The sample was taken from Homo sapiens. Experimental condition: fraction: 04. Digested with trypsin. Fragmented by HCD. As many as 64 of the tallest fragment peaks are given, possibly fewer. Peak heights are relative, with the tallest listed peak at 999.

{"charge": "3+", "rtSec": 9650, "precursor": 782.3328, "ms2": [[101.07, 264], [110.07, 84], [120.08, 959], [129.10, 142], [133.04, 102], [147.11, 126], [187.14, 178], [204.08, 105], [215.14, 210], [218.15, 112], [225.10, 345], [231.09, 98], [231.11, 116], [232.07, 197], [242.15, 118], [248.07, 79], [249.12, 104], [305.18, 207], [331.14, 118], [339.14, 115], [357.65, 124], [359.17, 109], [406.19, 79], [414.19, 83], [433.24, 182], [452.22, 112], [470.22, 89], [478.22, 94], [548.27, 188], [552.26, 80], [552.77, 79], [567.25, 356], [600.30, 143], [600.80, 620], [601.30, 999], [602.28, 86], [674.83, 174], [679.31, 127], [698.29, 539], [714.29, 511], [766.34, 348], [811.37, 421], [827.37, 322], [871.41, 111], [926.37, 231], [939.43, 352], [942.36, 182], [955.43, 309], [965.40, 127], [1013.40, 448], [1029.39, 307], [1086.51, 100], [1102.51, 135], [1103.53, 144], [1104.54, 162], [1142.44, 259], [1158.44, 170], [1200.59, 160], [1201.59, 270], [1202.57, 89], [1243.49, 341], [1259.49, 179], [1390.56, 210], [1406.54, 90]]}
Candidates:
  SHNLDM(ox)IQFTESC(cam)SMDQSAK (99%)
Formula: C94H149N27O37S3 | Calculated monoisotopic mass: 2343.9770 Da | Mass error: -0.2 ppm | Explained intensity: 52% | Bond coverage: 18 of 19 | Protein's organism: Homo sapiens | Measured neutral mass: 2343.977 Da
Peak annotations: 101.07 -> Imm-Q, 110.07 -> Imm-H, 120.08 -> Imm-F, 129.10 -> y1-H2O, 133.04 -> Imm-C(cam), 147.11 -> y1, 218.15 -> y2, 225.10 -> b2, 231.11 -> FT-H2O internal, 242.15 -> IQ internal, 248.07 -> SC(cam) internal, 249.12 -> FT internal, 305.18 -> y3, 339.14 -> b3, 357.65 -> b6(2+), 414.19 -> b7(2+), 433.24 -> y4, 452.22 -> b4, 478.22 -> b8(2+), 548.27 -> y5, 567.25 -> b5, 602.28 -> b10(2+), 679.31 -> y6, 714.29 -> b6, 766.34 -> y7, 827.37 -> b7, 926.37 -> y8, 955.43 -> b8, 1013.40 -> y9, 1102.51 -> b9, 1142.44 -> y10, 1243.49 -> y11, 1390.56 -> y12